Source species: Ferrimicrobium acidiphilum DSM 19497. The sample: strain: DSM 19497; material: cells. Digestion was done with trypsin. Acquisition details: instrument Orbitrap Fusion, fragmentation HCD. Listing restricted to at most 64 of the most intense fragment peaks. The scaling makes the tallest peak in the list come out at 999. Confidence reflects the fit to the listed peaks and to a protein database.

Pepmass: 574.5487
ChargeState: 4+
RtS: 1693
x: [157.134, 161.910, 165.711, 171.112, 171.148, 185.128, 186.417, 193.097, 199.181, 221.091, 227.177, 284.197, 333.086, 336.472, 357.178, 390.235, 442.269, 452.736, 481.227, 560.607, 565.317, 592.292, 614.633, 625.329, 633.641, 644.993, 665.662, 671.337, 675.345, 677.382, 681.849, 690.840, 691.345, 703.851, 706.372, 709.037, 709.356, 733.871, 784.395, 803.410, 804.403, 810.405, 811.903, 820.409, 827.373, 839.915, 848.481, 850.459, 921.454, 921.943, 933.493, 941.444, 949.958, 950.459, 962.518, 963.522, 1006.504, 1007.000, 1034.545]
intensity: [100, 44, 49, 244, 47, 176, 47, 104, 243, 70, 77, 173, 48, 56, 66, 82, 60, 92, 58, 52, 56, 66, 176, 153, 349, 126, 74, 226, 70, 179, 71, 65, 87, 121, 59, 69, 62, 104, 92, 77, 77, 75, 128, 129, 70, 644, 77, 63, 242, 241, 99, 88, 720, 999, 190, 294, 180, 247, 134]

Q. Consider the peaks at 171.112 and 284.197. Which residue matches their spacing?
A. Taking the difference yields 113.085, in agreement with leucine or isoleucine (L/I), residue mass 113.084.

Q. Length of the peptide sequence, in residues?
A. Its length is 23 residues.

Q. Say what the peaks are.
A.
  390.235 y4
  592.292 y6 +SD
  820.409 y8 +N[Deamidated]L
  933.493 y9 +L
  675.345 y13^2
  703.851 y14^2 +G
  839.915 y17^2 +GSQ
  921.454 y18^2 +Y
  614.633 y18^3
  949.958 y19^2 +G
  633.641 y19^3
  1006.504 y20^2 +I
  671.337 y20^3
  709.037 y21^3 +I
  171.112 b2 +VA
  284.197 b3 +I
  681.849 b14^2
  941.444 y19-NH3^2
  157.134 AI-CO internal
  185.128 AI internal
  199.181 II-CO internal
  227.177 II internal
  950.459 y19^2+i
  1007.000 y20^2+i

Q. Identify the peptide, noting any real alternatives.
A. VAIIGYGSQGHAHALN[Deamidated]LSDSGVK
Chance of being right: 0.85

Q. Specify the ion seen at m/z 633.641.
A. The ion at m/z 633.641 is y19^3, corresponding to the last 19 residues (GYGSQGHAHALNLSDSGVK), charge 3+.

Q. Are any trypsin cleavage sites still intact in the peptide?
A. None.